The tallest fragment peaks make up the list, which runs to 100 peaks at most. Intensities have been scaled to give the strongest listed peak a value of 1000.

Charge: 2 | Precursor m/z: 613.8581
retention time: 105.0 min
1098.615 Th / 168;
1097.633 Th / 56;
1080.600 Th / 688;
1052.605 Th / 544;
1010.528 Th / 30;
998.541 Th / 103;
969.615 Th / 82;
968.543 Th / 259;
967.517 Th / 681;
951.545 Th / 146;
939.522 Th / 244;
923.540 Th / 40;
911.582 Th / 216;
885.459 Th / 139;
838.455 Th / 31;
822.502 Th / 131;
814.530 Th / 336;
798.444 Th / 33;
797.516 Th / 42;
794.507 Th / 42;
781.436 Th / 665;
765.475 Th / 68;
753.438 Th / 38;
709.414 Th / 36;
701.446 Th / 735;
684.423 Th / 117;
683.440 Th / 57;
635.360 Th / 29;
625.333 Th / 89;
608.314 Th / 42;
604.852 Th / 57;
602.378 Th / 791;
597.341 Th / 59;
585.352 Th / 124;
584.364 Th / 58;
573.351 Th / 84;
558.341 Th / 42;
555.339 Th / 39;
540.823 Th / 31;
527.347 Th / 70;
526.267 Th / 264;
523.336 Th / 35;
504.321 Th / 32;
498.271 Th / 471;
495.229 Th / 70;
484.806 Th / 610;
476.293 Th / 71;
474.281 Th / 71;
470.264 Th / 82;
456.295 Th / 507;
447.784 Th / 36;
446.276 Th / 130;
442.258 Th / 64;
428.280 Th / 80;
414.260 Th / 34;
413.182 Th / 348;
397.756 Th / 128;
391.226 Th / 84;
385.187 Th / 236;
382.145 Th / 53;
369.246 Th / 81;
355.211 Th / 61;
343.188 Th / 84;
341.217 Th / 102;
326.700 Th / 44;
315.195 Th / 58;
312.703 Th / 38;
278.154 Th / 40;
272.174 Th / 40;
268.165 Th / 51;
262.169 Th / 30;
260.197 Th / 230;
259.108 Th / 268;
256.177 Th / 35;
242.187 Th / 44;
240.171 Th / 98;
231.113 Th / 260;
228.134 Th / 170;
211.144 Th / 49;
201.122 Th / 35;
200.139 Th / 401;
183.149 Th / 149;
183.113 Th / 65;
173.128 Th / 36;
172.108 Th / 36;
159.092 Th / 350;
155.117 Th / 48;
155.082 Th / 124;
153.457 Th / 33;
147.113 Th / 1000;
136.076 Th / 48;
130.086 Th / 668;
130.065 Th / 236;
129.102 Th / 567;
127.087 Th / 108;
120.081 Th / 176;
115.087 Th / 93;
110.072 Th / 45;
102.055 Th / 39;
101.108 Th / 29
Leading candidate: [Gln->pyro-Glu]-QFGPLVRWLK, confident, 99%
PTMs: cyclisation to pyroglutamate on the N-terminus
Molecular formula: C61H91N15O12
Theoretical neutral mass: 1225.6972 Da
Precursor mass error: +3.7 ppm
Cleavages seen: 9 of 9
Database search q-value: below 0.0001
Protein: V-type proton ATPase subunit C 1 (Atp6v1c1, Q9Z1G3)
Observed mass: 1225.702 Da
Matched peaks:
- 101.108: imm K
- 120.081: imm F
- 127.087: int GP-CO
- 129.102: y1-H2O
- 130.086: y1-NH3
- 147.113: y1
- 155.082: int GP
- 159.092: imm W
- 183.149: int PL-CO
- 211.144: int PL
- 231.113: a2
- 242.187: y2-H2O
- 256.177: int VR
- 259.108: b2
- 260.197: y2
- 268.165: int GPL
- 315.195: int RW-CO
- 343.188: int RW
- 385.187: a4
- 391.226: b7(2+)
- 413.182: b4
- 442.258: int VRW
- 446.276: y3
- 447.784: y7-NH3(2+)
- 456.295: y7(2+)
- 476.293: y8-NH3(2+)
- 484.806: y8(2+)
- 498.271: a5
- 526.267: b5
- 555.339: int LVRW
- 558.341: y9(2+)
- 584.364: y4-H2O
- 585.352: y4-NH3
- 597.341: a6
- 602.378: y4
- 604.852: precursor-H2O(2+)
- 608.314: b6-NH3
- 625.333: b6
- 684.423: y5-NH3
- 701.446: y5
- 753.438: a7
- 765.475: int PLVRWL
- 781.436: b7
- 814.530: y6
- 911.582: y7
- 939.522: a8
- 967.517: b8
- 1052.605: a9
- 1080.600: b9

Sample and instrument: Sample organism: Mus musculus. Experimental condition: strain: C57BL/10J; extract: SDS lysate, MED FASP LysC and trypsin digest. For digestion, trypsin was used. The instrument was Q Exactive HF, and the fragmentation method was HCD.